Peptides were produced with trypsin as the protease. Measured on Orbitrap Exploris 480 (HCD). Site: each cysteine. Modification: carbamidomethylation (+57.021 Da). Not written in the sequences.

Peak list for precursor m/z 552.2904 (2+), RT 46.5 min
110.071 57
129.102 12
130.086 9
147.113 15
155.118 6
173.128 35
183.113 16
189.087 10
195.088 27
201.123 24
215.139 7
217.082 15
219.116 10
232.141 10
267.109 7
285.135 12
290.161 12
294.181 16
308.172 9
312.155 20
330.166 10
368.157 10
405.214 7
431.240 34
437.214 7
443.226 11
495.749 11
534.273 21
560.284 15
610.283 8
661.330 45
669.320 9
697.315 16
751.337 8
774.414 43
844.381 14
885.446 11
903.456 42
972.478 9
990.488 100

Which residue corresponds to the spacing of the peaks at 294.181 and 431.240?
Observed difference: 137.059. Matching residue: histidine (H). Residue mass: 137.059.

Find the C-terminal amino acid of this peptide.
Lysine, written K.

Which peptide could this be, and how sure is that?
ISELTEHFK
How sure: very strong, 99%
Also possible: nothing close

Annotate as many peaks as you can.
110.071	H immonium
129.102	y1-18
130.086	y1-17
147.113	y1
173.128	a2
183.113	b2-18
189.087	internal SE-28
201.123	b2
215.139	internal LT
217.082	internal SE
267.109	internal EH
285.135	internal HF
294.181	y2
312.155	b3-18
330.166	b3
368.157	internal TEH
431.240	y3
443.226	y7-18^2
495.749	y8^2
560.284	y4
661.330	y5
774.414	y6
885.446	y7-18
903.456	y7
972.478	y8-18
990.488	y8